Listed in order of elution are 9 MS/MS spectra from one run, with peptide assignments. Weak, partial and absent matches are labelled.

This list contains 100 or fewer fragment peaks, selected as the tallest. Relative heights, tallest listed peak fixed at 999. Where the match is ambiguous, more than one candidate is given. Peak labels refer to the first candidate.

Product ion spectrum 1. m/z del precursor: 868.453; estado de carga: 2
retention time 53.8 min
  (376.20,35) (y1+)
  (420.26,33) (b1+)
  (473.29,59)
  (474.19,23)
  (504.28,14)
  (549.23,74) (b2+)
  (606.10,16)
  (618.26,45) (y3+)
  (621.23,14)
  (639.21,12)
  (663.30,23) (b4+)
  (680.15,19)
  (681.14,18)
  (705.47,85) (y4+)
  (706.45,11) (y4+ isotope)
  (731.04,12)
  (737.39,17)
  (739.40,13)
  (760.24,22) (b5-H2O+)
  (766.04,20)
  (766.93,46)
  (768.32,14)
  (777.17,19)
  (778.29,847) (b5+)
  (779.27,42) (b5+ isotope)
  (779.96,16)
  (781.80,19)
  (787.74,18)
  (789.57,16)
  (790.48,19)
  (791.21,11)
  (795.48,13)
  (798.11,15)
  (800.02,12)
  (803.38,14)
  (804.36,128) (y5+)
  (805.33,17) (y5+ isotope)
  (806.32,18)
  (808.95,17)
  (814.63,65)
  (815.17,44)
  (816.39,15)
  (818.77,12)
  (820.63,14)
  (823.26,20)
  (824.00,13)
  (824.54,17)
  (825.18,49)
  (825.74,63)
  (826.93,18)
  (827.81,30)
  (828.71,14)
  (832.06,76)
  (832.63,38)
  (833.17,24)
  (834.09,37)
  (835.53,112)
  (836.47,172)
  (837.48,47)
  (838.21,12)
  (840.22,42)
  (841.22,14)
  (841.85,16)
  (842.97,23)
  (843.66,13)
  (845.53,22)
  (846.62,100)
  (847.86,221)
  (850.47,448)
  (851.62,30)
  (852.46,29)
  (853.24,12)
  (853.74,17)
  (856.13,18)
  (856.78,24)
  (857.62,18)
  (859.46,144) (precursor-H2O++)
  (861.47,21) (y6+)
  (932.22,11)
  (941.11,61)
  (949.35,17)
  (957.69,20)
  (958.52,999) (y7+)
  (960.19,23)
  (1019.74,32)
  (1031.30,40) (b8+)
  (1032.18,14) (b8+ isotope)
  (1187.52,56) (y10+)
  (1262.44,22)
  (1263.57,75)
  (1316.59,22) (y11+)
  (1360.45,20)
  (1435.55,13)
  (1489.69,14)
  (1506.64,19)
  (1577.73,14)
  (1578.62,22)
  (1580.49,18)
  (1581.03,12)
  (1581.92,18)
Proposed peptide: [+229.1629]-W[+3.9949]EGGDPGVSNQK[+229.1629] (confidence 0.90)
Molecular formula: C69[13C]8H120N18[15N]2O25
Theoretical neutral mass: 1734.8943 Da
Backbone bonds with an ion: 9 of 11
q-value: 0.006
Organism: Mus musculus
Order taken from the database: N10-Q11

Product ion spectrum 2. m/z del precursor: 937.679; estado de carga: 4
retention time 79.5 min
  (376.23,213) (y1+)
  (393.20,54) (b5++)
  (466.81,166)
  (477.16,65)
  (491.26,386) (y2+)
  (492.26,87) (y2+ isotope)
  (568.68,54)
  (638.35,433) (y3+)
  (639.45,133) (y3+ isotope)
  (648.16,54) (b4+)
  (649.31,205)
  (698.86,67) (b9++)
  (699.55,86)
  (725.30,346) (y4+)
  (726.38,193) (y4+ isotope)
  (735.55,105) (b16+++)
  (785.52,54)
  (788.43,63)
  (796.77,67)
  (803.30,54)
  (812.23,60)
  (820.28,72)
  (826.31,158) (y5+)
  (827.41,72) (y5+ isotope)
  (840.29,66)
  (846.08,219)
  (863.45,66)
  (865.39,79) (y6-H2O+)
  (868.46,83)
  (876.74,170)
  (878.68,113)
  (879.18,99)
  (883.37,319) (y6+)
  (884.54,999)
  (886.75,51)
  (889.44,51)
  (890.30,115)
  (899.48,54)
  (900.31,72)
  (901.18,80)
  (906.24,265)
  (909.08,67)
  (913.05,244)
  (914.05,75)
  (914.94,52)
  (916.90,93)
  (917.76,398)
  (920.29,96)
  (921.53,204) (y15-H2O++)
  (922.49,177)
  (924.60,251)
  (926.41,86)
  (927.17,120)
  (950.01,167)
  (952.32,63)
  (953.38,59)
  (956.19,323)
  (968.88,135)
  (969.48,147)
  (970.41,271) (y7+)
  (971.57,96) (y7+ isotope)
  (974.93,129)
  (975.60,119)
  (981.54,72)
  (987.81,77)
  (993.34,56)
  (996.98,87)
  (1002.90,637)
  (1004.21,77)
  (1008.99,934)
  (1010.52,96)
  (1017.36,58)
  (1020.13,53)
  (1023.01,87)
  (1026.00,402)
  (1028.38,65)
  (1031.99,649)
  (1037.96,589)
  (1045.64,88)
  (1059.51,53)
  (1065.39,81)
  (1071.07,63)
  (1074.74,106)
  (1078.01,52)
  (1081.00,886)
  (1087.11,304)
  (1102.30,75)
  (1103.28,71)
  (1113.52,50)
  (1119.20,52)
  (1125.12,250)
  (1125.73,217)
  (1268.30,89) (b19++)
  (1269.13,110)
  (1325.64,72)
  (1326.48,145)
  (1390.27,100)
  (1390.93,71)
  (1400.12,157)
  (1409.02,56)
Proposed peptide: [+229.1629]-M[+15.9949]TVAHMW[+31.9898]FDNQIHEADTTEDQSGTSFDK[+229.1629] (confidence 0.70); else [+229.1629]-M[+15.9949]TVAHM[+31.9898]WFDNQIHEADTTEDQSGTSFDK[+229.1629] (confidence 0.15)
The fragments leave the site open.
Organism: Mus musculus

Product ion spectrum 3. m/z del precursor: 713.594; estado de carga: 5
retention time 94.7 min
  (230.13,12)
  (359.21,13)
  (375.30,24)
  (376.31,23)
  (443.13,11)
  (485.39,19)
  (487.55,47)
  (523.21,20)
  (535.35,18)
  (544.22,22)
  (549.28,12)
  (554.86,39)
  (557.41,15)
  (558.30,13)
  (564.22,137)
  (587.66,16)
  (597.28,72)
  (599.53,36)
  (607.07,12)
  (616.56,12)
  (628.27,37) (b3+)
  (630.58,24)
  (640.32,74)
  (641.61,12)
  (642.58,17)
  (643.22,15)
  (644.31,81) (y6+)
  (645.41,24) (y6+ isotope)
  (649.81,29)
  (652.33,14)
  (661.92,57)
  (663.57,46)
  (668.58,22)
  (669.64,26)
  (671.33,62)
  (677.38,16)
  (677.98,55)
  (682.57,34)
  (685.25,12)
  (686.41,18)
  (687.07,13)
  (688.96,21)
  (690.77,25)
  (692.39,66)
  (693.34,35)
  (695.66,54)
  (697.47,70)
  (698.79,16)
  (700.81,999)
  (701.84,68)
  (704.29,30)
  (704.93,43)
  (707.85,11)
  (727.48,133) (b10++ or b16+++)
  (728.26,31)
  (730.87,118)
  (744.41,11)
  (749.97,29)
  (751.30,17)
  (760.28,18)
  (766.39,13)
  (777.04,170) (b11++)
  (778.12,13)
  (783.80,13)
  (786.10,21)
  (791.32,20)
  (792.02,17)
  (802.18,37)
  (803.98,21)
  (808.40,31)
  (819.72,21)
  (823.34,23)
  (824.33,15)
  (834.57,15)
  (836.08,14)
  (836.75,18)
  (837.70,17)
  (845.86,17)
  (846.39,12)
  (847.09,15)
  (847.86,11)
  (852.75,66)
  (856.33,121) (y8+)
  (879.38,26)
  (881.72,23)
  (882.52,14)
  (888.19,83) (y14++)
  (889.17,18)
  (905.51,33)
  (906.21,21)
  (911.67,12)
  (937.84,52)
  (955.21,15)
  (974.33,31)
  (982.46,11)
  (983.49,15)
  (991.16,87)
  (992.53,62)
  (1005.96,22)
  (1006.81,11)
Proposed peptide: [+229.1629]-ELREQLAQQQVHVEM[+15.9949]DVAK[+229.1629]PDLTAALR at M+1 (confidence 0.98)
Molecular formula: C148[13C]8H262N42[15N]2O48S
Theoretical neutral mass: 3561.9343 Da
Backbone bonds with an ion: 5 of 26
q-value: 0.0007
Organism: Mus musculus
Order taken from the database: E1-R3, E4-V11, H12-V13, E14-K19, P20-D21, L22-R27

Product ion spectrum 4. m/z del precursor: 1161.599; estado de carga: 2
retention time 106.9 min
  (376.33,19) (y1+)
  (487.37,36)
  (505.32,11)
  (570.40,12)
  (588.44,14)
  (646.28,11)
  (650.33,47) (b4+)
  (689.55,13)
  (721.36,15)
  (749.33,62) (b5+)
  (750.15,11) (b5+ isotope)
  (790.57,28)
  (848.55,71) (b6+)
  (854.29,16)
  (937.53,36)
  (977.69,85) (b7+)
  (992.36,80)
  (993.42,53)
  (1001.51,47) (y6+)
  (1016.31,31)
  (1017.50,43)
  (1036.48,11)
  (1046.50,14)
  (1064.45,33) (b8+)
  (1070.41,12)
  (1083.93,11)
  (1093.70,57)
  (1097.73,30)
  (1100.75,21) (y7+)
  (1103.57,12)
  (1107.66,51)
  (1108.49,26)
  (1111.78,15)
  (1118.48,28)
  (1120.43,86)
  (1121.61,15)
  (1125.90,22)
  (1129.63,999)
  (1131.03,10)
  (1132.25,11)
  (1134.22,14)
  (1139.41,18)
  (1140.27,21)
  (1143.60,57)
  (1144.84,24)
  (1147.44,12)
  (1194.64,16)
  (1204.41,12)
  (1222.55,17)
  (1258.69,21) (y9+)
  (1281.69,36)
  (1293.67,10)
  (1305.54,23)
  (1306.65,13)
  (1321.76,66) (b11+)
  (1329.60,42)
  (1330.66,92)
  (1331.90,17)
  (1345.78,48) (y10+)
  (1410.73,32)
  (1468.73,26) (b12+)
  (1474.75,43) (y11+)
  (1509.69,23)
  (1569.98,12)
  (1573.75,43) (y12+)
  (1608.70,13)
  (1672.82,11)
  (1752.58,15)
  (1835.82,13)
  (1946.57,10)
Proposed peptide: [+229.1629]-GAEYVVESTGVFTTM[+15.9949]EK[+229.1629] (confidence 0.99)
Molecular formula: C97[13C]8H166N20[15N]2O34S
Theoretical neutral mass: 2321.1867 Da
Backbone bonds with an ion: 9 of 16
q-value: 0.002
Peptide ends: one end was not made by the enzyme
Order taken from the database: G1-Y4, T9-G10, T13-E16

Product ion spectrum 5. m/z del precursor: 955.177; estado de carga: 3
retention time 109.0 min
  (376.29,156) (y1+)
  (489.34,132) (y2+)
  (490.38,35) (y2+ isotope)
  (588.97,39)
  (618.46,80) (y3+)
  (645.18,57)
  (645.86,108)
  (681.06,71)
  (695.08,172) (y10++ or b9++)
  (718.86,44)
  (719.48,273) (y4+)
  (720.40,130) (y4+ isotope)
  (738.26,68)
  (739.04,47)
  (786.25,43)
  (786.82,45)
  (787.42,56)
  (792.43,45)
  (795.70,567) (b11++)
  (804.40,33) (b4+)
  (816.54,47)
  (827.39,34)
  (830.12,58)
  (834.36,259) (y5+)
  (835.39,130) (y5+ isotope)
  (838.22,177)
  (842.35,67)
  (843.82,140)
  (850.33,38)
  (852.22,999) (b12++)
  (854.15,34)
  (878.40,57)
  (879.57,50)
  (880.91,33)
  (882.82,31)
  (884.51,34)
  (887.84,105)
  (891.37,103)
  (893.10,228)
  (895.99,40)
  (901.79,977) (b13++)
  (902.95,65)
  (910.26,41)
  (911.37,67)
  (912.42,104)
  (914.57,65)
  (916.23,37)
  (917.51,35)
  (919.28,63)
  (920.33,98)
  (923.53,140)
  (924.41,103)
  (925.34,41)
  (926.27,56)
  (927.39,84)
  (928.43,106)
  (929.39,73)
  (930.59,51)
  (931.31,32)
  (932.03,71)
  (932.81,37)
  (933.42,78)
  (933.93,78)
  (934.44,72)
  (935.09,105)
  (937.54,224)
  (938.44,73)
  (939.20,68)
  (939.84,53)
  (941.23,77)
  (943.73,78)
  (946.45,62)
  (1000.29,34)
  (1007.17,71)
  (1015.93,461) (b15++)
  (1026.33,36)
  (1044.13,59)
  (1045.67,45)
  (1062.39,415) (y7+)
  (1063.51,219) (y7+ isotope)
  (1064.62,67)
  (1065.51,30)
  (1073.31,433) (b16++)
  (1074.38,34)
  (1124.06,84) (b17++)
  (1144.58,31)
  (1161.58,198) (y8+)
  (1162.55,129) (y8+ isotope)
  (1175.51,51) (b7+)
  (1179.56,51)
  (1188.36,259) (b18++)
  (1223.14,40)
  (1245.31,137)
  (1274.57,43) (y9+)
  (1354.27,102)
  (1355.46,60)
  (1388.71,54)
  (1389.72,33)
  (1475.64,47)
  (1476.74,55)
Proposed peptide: [+229.1629]-W[+3.9949]RVENQENVSNLVIDDTELK[+229.1629] (confidence 0.80)

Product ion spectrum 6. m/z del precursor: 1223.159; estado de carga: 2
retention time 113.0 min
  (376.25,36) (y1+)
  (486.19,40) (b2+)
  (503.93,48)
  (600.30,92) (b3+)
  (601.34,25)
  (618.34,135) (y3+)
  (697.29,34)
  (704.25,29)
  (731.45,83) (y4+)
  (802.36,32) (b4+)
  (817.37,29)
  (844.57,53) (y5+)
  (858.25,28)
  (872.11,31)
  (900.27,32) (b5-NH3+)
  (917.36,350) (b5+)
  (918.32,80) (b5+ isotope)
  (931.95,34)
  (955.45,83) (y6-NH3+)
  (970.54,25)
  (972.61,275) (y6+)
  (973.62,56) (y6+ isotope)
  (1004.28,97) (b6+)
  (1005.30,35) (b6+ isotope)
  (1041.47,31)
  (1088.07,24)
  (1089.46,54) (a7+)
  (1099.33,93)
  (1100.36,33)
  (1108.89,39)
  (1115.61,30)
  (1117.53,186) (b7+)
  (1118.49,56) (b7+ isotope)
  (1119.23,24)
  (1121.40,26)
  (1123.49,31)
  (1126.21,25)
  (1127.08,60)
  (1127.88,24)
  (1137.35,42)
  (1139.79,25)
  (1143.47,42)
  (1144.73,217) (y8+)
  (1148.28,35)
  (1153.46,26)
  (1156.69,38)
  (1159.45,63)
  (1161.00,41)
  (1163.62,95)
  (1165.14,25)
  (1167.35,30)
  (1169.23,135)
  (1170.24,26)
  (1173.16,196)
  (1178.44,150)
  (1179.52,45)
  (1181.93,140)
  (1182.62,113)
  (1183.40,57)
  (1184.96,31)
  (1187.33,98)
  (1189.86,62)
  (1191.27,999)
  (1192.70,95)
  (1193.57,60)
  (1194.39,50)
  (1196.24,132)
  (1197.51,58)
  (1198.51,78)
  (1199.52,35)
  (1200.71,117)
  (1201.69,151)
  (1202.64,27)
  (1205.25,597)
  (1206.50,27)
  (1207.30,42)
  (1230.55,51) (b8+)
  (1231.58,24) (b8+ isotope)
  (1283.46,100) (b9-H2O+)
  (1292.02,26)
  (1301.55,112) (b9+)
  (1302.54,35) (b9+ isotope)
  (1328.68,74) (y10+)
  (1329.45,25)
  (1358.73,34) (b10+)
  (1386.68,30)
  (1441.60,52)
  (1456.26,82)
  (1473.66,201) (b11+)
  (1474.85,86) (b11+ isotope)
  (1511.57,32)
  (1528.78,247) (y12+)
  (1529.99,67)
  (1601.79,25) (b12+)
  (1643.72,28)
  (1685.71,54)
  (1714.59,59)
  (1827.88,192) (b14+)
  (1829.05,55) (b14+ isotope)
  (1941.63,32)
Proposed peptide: [+229.1629]-QQNW[+15.9949]DSLIAGDQLINQK[+229.1629] (confidence 0.75)

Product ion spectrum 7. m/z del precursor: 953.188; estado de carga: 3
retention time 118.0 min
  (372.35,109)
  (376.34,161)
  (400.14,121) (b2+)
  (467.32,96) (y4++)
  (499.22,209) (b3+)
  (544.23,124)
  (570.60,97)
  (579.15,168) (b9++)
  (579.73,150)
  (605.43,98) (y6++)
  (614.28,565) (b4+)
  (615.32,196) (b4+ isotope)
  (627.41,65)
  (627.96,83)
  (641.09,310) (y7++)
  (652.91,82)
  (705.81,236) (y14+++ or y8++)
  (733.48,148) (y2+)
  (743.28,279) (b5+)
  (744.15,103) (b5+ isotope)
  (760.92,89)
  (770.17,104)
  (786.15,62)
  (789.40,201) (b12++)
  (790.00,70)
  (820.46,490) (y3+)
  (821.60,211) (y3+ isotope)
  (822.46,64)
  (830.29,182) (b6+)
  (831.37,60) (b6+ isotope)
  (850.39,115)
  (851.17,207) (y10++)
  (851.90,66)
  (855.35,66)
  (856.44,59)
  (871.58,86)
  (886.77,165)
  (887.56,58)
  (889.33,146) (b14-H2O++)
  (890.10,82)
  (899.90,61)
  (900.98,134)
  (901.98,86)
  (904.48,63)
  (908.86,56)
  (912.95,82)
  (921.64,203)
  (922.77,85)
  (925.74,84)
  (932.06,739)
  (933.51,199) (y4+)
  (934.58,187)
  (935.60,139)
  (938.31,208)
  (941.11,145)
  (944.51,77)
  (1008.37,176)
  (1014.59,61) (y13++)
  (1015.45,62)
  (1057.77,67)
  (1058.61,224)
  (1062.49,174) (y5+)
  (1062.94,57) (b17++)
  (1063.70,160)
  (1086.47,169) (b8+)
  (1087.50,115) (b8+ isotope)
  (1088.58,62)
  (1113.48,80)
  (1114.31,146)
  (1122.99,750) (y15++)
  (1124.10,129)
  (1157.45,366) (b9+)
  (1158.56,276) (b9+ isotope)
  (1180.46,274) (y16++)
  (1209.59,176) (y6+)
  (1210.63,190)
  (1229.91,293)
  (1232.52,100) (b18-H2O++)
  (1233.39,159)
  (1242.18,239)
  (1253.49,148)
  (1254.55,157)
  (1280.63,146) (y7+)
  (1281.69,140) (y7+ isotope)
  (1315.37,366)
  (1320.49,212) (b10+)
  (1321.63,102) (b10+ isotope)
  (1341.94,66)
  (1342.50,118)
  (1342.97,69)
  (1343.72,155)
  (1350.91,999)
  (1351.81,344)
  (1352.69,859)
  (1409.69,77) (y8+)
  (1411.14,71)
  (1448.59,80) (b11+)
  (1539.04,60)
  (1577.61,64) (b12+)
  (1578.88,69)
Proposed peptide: [+229.1629]-GIVDQ[+0.9840]SQQAYQEAFEISK[+229.1629]K[+229.1629] (confidence 0.95)
Molecular formula: C119[13C]12H208N27[15N]3O40
Theoretical neutral mass: 2856.5478 Da
Backbone bonds with an ion: 15 of 18
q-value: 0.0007
Organism: Mus musculus
Order taken from the database: G1-I2

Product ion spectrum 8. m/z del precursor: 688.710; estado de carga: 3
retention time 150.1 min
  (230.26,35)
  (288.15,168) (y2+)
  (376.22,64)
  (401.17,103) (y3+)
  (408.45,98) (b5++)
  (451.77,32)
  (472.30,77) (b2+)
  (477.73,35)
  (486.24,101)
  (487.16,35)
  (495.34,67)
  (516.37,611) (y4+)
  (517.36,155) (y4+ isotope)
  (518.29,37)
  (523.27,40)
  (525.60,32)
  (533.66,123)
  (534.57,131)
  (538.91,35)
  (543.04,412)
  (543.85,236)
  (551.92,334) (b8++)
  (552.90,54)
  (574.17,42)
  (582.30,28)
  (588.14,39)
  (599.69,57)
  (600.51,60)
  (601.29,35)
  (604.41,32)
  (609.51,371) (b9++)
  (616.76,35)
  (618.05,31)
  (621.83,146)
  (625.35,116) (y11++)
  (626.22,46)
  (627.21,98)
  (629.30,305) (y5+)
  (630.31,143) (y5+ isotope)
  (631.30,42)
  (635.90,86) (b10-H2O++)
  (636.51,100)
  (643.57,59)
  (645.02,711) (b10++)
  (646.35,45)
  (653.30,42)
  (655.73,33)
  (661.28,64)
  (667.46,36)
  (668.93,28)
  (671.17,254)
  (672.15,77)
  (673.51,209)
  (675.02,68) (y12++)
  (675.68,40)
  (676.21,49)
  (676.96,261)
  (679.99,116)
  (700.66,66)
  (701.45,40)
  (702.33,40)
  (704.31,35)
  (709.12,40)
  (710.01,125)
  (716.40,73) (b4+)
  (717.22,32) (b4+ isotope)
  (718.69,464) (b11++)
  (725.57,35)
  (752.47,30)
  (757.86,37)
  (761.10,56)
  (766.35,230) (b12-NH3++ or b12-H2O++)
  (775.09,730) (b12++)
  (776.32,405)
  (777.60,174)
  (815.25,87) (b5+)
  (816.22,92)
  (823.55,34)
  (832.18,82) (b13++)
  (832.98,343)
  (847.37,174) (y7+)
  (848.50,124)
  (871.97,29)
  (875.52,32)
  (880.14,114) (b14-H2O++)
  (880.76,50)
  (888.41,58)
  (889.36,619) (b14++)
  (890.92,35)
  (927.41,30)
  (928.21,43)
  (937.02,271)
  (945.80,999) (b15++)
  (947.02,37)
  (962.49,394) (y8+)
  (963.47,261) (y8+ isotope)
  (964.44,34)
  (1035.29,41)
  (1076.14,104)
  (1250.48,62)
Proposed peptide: K[+229.1629]NDEVSSLDAFLDLIR (confidence 0.98)
Molecular formula: C88[13C]4H151N22[15N]O30
Theoretical neutral mass: 2063.1102 Da
Backbone bonds with an ion: 11 of 15
Organism: Mus musculus
Order taken from the database: K1-N2, D3-E4, S6-L8

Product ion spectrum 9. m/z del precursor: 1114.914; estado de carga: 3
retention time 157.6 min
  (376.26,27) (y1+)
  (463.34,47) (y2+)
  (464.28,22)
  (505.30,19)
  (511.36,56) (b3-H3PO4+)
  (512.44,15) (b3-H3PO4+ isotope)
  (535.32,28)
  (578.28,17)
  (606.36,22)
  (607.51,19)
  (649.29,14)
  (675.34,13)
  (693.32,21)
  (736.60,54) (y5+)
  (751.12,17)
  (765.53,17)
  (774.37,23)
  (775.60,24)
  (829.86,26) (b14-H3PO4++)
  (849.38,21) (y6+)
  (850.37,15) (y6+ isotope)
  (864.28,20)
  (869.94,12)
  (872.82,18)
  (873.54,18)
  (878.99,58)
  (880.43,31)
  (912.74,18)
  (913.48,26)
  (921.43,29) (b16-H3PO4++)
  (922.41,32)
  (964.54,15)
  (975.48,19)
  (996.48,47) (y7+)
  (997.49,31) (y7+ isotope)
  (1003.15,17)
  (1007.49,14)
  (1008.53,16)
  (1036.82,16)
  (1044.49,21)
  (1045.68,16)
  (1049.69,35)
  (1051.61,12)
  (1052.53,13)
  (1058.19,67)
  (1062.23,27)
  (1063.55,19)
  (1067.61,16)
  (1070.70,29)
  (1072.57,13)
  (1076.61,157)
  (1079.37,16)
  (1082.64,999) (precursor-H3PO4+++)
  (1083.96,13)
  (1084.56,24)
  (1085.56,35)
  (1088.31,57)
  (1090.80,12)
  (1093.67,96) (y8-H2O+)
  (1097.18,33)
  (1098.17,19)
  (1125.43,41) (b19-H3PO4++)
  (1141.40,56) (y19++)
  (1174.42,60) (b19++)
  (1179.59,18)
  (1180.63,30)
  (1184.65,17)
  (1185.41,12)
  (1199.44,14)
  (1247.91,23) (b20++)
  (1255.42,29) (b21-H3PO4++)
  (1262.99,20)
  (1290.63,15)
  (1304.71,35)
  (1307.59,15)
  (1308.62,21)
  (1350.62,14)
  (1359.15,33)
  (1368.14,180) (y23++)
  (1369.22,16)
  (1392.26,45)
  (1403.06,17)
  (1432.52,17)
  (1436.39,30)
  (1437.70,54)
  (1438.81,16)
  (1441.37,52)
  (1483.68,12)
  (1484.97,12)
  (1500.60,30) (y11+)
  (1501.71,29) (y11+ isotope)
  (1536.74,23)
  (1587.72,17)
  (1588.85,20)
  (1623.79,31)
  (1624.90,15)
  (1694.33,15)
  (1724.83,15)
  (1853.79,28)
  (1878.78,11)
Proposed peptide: [+229.1629]-VLS[+79.9663]PLRSPPLLGSESPYEDFLSADSK[+229.1629] (confidence 0.85)
Molecular formula: C142[13C]8H239N32[15N]2O49P
Theoretical neutral mass: 3341.7202 Da
Backbone bonds with an ion: 8 of 25
Organism: Mus musculus
Order taken from the database: V1-S3, P4-S7, P8-S15, P16-D19, S22-D24

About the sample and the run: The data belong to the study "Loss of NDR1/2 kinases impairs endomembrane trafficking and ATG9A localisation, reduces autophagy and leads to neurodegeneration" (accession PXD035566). Sample: Mus musculus. Experimental condition: strain: C57BL/6J background; material: hippocampus; time: postnatal day 20; extract: total proteome (phospho-enrichment flow-through), high-pH reversed-phase fraction; tmt mix: 5 control and 5 Ndr1/2 double knockout hippocampi; fraction: high-pH fraction 4. Digestion was done with trypsin. Instrument used: Orbitrap Eclipse. Fragmentation used: CID. Fragments were measured at unit resolution, so match them within 0.5 m/z.